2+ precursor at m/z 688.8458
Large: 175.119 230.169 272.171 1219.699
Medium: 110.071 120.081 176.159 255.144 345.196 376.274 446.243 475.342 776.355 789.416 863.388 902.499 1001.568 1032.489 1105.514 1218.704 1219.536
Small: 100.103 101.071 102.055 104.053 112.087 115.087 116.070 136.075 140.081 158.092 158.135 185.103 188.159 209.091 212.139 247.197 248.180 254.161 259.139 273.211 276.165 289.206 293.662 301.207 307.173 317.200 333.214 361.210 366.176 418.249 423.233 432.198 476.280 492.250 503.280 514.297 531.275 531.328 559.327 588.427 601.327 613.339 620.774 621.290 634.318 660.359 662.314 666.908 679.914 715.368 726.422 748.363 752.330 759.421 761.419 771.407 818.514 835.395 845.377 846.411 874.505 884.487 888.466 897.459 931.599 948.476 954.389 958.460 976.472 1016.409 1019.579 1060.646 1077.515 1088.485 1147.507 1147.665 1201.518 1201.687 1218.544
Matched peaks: 175.119 (y1 +R), 272.171 (y2 +P), 514.297 (y4 +IE), 601.327 (y5 +S), 715.368 (y6 +N), 846.411 (y7 +M), 1032.489 (y8 +W), 345.196 (b1 +(+229.16)-D), 531.275 (b2 +W), 662.314 (b3 +M), 776.355 (b4 +N), 863.388 (b5 +S), 976.472 (b6 +I), 1105.514 (b7 +E), 158.092 (y1-NH3), 254.161 (y2-H2O), 255.144 (y2-NH3), 845.377 (b5-H2O), 958.460 (b6-H2O), 1088.485 (b7-NH3), 317.200 (a1), 503.280 (a2), 634.318 (a3), 748.363 (a4), 835.395 (a5), 948.476 (a6), 1077.515 (a7), 102.055 (E immonium), 104.053 (M immonium), 112.087 (R-NH3 immonium), 230.169 (intact tag)
ID: (+229.16)-DWMNSIEPR
Chance of being right: 99%
Lower-ranked matches: n/a
Modified residues: a TMT 6/10/11-plex tag on the N-terminus | Mass error: +1.0 ppm | Backbone bonds with an ion: 8 of 8 | Taxon: Nematostella vectensis | Neutral mass: 1375.677 Da | Stretches of unproven order: none

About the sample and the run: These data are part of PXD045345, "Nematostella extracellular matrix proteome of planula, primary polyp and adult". The sample was obtained from Nematostella vectensis. Recorded for this sample: material: decellularized mesoglea (extracellular matrix). The proteins were cleaved with trypsin. For these measurements the instrument was Q Exactive.